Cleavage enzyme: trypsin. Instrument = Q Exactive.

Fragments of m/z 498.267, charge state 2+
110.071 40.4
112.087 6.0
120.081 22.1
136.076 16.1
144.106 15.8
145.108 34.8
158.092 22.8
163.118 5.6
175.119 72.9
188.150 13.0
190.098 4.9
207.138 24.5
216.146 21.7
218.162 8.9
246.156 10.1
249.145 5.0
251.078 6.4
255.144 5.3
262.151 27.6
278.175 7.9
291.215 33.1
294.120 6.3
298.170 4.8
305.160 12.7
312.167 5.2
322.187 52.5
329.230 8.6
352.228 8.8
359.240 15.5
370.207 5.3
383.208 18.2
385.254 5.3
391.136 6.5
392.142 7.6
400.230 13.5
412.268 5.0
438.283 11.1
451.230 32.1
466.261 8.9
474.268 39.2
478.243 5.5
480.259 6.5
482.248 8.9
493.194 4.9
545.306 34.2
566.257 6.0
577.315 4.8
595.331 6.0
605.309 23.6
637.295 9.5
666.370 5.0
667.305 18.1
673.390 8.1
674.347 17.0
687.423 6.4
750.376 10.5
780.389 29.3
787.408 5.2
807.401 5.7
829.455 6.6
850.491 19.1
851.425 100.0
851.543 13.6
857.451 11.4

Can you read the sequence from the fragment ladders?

Charge 2+ and m/z 498.267 put the neutral mass of the precursor at 994.519 Da.

From the C-terminus, the y series, with water plus one proton (19.018) as its origin:
y1 175.119: +156.101 = R
y2 322.187: +147.068 = F
y3 451.230: +129.043 = E
y4 566.257: +115.027 = D
y5 667.305: +101.048 = T
y6 780.389: +113.084 = L/I
From the last y ion to the whole peptide (MH+): 215.14 = A with the terminal +144.10

We read the b series from the N-terminus, starting from a proton (1.007):
b1 216.146: +215.139 = A with the terminal +144.10
b2 329.230: +113.084 = L/I
b4 545.306: +216.076 = a gap consistent with D + T, or E + S
b5 674.347: +129.041 = E
The whole peptide (MH+ - H2O) lies 303.17 above the last b ion, matching a gap consistent with F + R

Match = [+144.1021]-ALTDEFR, mass (calc.) = 994.521 Da. Note that the steps do not separate L from I.

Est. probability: 99%
Fragment assignments:
mz,ion
112.087,imm(R-NH3)
120.081,imm(F)
145.108,intact tag
158.092,y1-NH3
175.119,y1
188.150,a1
216.146,b1
305.160,y2-NH3
322.187,y2
329.230,b2
392.142,internal DEF
412.268,b3-H2O
451.230,y3
493.194,internal TDEF
545.306,b4
566.257,y4
667.305,y5
674.347,b5
780.389,y6